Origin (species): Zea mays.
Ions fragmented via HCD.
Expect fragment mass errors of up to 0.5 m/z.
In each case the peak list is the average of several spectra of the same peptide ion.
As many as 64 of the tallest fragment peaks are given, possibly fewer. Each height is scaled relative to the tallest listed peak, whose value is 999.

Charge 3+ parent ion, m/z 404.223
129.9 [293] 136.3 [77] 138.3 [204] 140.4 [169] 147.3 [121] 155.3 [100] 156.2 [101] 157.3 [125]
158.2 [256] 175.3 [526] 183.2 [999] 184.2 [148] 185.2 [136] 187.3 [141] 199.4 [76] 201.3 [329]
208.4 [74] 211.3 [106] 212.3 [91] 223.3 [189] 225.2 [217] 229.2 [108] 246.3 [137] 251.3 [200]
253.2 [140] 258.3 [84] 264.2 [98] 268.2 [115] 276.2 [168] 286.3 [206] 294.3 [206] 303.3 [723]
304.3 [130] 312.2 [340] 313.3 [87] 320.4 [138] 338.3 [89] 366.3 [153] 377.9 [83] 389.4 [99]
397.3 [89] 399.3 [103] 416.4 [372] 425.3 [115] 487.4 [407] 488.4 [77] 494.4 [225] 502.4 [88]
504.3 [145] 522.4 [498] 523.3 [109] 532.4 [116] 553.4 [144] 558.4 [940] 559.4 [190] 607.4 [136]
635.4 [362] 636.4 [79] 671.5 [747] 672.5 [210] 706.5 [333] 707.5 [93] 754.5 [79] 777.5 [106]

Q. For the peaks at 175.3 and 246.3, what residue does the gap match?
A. They sit 71.0 apart, and that matches alanine (A) (residue mass 71.0).

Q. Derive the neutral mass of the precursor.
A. Neutral mass = 3 × (m/z − 1.00728) = 1209.647 Da.

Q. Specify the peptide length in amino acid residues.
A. Length: 12 residues.

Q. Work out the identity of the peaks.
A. y1 at 175.3; y2 at 246.3; y3 at 303.3; y4 at 416.4; y5 at 487.4; y6 at 558.4; y7 at 671.5; b2 at 229.2; y1-NH3 at 158.2; y3-NH3 at 286.3; y4-NH3 at 399.3; b5-H2O at 522.4; b6-H2O at 635.4; b7-H2O at 706.5; b8-H2O at 777.5; a2 at 201.3; y5 isotope at 488.4; b5-H2O isotope at 523.3; y6 isotope at 559.4; b6-H2O isotope at 636.4; y7 isotope at 672.5; b7-H2O isotope at 707.5

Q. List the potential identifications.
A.
1) EVSSHLAALGAR	very strong

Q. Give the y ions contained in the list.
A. y1, y2, y3, y4, y5, y6 and y7.

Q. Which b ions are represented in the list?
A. b2.